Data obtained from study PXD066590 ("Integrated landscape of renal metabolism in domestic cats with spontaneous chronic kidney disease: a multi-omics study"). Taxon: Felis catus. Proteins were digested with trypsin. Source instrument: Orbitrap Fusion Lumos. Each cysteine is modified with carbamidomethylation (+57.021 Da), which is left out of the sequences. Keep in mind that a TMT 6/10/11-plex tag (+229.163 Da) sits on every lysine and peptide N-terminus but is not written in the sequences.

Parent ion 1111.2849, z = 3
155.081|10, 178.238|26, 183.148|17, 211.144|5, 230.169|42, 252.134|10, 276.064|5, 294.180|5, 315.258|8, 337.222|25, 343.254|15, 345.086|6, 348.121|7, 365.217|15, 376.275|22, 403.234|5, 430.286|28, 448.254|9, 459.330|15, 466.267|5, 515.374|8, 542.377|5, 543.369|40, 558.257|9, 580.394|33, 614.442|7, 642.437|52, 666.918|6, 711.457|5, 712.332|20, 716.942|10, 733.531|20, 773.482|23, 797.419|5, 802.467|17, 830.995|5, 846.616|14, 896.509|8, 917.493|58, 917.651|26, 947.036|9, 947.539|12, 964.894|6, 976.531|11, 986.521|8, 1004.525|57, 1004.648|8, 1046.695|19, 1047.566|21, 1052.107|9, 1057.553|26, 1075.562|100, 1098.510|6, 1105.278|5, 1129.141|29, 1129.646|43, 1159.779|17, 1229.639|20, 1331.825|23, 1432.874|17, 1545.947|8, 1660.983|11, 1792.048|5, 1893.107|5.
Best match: LSLVCDSAPGPITMDLTGDLEALKK
Confidence: near certain, 99%
PTMs: only the fixed ones
Chemical formula: C138[13C]12H254N31[15N]3O45S2
Error: -1.8 ppm
Bonds covered: 21 of 24
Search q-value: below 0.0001
Measured neutral mass: 3330.833 Da
Order not shown by the fragments: P9-G10, P11-I12, G18-D19
Peak labels:
155.081|10 [internal PG], 178.238|26 [?], 183.148|17 [internal PI-CO], 211.144|5 [internal PI], 230.169|42 [intact tag], 252.134|10 [internal PGP], 276.064|5 [internal CD], 294.180|5 [?], 315.258|8 [a1], 337.222|25 [?], 343.254|15 [b1], 345.086|6 [?], 348.121|7 [internal TMD], 365.217|15 [internal PGPI], 376.275|22 [y1], 403.234|5 [?], 430.286|28 [b2], 448.254|9 [?], 459.330|15 [y4++], 466.267|5 [internal PGPIT], 515.374|8 [a3], 542.377|5 [?], 543.369|40 [b3], 558.257|9 [internal PITMD], 580.394|33 [y6++], 614.442|7 [a4], 642.437|52 [b4], 666.918|6 [?], 711.457|5 [?], 712.332|20 [?], 716.942|10 [y9++], 733.531|20 [y2], 773.482|23 [y10++], 797.419|5 [?], 802.467|17 [b5], 830.995|5 [y11++], 846.616|14 [y3], 896.509|8 [y12++], 917.493|58 [b6], 917.651|26 [y4], 947.036|9 [y13++], 947.539|12 [y13++ M+1], 964.894|6 [?], 976.531|11 [a7], 986.521|8 [b7-H2O], 1004.525|57 [b7], 1004.648|8 [?], 1046.695|19 [y5], 1047.566|21 [a8], 1052.107|9 [y15++], 1057.553|26 [b8-H2O], 1075.562|100 [b8], 1098.510|6 [?], 1105.278|5 [precursor-H2O+++], 1129.141|29 [y17++], 1129.646|43 [y17++ M+1], 1159.779|17 [y6], 1229.639|20 [b10], 1331.825|23 [y8], 1432.874|17 [y9], 1545.947|8 [y10], 1660.983|11 [y11], 1792.048|5 [?], 1893.107|5 [?].